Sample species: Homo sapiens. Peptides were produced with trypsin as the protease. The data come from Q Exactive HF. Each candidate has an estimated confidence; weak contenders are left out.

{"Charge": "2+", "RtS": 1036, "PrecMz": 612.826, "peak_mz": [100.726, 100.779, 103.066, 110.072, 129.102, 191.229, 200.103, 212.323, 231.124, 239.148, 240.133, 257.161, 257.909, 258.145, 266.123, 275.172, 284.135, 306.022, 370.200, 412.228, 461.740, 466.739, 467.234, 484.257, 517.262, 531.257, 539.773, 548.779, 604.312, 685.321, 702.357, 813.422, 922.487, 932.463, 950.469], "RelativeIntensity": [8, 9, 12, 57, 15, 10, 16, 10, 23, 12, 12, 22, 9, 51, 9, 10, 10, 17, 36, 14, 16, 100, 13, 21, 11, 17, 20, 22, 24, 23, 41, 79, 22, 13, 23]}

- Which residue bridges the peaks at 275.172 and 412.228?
  The gap equals 137.056 and corresponds to histidine (H), which has a residue mass of 137.059.

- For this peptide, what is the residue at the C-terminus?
  K, lysine.

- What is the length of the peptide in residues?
  It has 10 residues.

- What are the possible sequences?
  AQAREEKHQK (prob. 99%)

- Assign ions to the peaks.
  110.072 → Imm-H
129.102 → y1-H2O
200.103 → b2
257.161 → y2-H2O
258.145 → y2-NH3
266.123 → internal-HQ
275.172 → y2
412.228 → y3
466.739 → b8-H2O^2
467.234 → b8-NH3^2
531.257 → b9-NH3^2
539.773 → b9^2
604.312 → parent-NH3^2
685.321 → b6
813.422 → b7
922.487 → a8
932.463 → b8-H2O
950.469 → b8

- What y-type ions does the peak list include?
  y2 and y3.

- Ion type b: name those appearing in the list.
  b2, b6, b7, b8 and b9.